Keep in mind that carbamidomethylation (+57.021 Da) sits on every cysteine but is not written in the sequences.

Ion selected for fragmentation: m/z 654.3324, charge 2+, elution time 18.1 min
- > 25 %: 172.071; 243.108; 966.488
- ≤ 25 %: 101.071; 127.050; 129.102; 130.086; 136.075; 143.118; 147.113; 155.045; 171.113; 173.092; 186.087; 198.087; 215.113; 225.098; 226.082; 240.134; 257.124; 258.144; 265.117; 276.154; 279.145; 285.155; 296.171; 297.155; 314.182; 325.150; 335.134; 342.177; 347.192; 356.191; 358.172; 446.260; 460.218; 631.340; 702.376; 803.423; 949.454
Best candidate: GNAVYTAGQVAEK
Confidence: very strong
Also possible: none close
Mods: none
Error: -1.1 ppm
Bond coverage: 10 of 12
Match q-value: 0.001
Protein: RidA family protein (LMG27198_37170, A0A9W6GXN5)
Measured neutral mass: 1306.650 Da
Ions assigned: {"y1": 147.113, "y2": 276.154, "y3": 347.192, "y4": 446.260, "y6": 631.340, "y7": 702.376, "y8": 803.423, "y9": 966.488, "b2": 172.071, "b3": 243.108, "b4": 342.177, "y1-H2O": 129.102, "y1-NH3": 130.086, "y2-H2O": 258.144, "y9-NH3": 949.454, "b2-NH3": 155.045, "b3-H2O": 225.098, "b3-NH3": 226.082, "b4-NH3": 325.150, "a3": 215.113, "a4": 314.182, "internal-AV-CO": 143.118, "internal-AV": 171.113, "internal-TA": 173.092, "internal-NA": 186.087, "internal-AGQ": 257.124, "internal-YT": 265.117, "internal-NAV": 285.155, "internal-AGQV": 356.191, "internal-TAGQ": 358.172, "imm. Q": 101.071, "imm. Y": 136.075}

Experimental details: Recorded for this sample: organism: bioreactor microbial community (Methylocystis, Pseudoxanthomonas, Meiothermus); treatment: methane with selenate as electron acceptor. Digestion enzyme: trypsin. Note that the data were acquired on Q Exactive Plus with HCD fragmentation.